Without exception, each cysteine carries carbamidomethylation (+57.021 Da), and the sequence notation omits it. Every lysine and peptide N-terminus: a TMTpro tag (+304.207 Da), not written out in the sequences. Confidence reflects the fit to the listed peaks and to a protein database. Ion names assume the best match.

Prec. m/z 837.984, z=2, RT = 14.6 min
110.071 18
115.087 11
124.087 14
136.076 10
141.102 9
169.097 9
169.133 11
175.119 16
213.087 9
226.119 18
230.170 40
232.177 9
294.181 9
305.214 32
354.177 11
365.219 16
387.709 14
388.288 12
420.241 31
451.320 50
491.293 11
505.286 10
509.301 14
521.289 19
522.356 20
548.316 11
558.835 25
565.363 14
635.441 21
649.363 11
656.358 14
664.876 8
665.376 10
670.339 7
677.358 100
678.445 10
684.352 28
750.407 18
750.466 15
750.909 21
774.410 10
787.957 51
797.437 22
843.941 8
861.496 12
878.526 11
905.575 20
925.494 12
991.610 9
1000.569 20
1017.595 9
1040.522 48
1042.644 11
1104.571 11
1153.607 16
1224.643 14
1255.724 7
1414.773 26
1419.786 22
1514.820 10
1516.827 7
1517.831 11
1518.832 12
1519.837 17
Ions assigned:
y1	451.32
b6	1040.52
intact tag	305.21
b1	420.24
b3	684.35
b4	797.44
y3	635.44
y2	522.36
b2	521.29
b7	1153.61
y4	750.47
b8	1224.64
a3	656.36
b5	925.49
y5-NH3	861.50
y5	878.53
immonium Y	136.08
y6	991.61
y8	1255.72
Suggested sequence: DTYLQDLAK
Estimated confidence: confident
PTMs: only the fixed ones
Share of listed intensity explained: 34%
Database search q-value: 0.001
Protein match: Surfeit locus protein 6 (Surf6, P70279)
Protein positions: 8-16
Precursor neutral mass: 1673.953 Da

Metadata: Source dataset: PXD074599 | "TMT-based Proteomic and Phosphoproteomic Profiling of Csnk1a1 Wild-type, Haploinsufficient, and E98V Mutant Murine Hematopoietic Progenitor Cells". The origin of the sample is Mus musculus. Conditions of this sample: material: hematopoietic progenitor cells; extract: total proteome; mixed genotypes: Csnk1a1 wild type, heterozygous floxed, haploinsufficient, E98V mutant; fraction: 28. Cleaved with trypsin. These are HCD spectra acquired on Orbitrap Exploris 480.